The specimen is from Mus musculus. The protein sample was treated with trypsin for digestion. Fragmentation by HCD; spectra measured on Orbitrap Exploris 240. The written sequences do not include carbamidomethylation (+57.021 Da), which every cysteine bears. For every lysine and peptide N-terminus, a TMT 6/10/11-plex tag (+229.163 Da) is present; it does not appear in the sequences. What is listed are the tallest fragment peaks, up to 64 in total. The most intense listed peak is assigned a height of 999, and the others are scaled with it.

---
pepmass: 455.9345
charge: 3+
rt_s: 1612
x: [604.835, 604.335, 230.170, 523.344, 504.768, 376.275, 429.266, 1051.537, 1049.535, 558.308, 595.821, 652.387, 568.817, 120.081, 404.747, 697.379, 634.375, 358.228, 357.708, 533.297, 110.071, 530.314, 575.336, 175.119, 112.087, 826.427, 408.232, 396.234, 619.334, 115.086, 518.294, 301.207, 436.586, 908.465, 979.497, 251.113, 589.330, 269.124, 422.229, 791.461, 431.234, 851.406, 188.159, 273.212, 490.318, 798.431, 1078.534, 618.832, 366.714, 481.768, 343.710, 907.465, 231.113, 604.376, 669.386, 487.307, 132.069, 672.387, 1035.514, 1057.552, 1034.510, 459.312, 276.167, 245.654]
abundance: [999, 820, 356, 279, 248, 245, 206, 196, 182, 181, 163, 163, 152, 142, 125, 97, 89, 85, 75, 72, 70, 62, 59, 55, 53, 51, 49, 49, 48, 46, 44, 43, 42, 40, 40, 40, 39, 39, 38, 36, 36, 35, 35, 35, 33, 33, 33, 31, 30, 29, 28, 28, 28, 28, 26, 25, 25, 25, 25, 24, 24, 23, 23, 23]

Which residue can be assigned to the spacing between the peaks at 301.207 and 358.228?
Taking the difference yields 57.021, in agreement with glycine (G), residue mass 57.021.

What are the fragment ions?
230.17 = cleaved tag; 523.34 = y2; 376.28 = y1; 429.27 = b3; 558.31 = b4; 652.39 = y3; 120.08 = imm(F); 404.75 = y4(2+); 697.38 = b5-NH3; 634.38 = y3-H2O; 358.23 = b2; 357.71 = b5(2+); 533.30 = y7(2+); 530.31 = a4; 112.09 = imm(R-NH3); 826.43 = b6-NH3; 396.23 = y4-NH3(2+); 301.21 = b1; 422.23 = b6(2+); 791.46 = y4-NH3; 273.21 = a1

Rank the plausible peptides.
* AGAEREFK: secure, 99%

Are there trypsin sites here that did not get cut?
It contains 1, located after R5.

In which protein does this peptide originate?
ADP/ATP translocase 2 (Slc25a5, P51881), residues 148 to 155.